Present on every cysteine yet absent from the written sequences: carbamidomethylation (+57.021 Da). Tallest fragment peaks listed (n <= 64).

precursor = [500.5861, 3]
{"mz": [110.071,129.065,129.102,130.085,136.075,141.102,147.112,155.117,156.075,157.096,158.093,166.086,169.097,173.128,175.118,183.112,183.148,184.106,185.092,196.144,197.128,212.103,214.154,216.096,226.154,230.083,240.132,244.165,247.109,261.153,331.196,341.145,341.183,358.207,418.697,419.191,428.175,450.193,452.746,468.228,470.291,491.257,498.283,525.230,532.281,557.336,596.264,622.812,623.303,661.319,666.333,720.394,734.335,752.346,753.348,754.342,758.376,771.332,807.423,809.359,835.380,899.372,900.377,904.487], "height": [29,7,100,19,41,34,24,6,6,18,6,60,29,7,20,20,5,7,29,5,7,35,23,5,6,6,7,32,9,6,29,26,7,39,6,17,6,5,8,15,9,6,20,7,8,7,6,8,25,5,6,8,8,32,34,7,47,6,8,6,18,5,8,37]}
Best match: APSPNEPSYAKPNK
Confidence: 99%
Mods: none
Elemental formula: C66H102N18O22
Calculated monoisotopic mass: 1498.7416 Da
Bonds covered: 9 of 13
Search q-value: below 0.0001
Organism: Mytilus edulis
Precursor neutral mass: 1498.736 Da
Order not fixed by the main ion series: A1-P2, P4-E6, A10-K11
Interpreted peaks: [(129.102, "y1-H2O"), (130.085, "y1-NH3"), (136.075, "immonium Y"), (141.102, "a2"), (147.112, "y1"), (169.097, "b2"), (261.153, "y2"), (341.145, "PNE internal"), (341.183, "y3-NH3"), (358.207, "y3"), (419.191, "PSYA internal"), (428.175, "SPNE internal"), (450.193, "b5-NH3"), (452.746, "y8++"), (525.230, "PSPNE internal"), (557.336, "y5"), (596.264, "b6"), (622.812, "y11++"), (666.333, "y12++"), (720.394, "y6"), (807.423, "y7"), (904.487, "y8")]
Likely co-fragmented peptide: VM[+15.9949]EYESPK, 2+, precursor 499.73. Ions: y2 244.165, b2 247.109, y3 331.196, y5 623.303, y6 752.346, y7 899.372

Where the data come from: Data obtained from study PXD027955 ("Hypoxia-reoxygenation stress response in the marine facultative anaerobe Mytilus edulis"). Sample from Mytilus edulis. Enzymatic digestion was performed using trypsin. Mass spectrometer used: Q Exactive.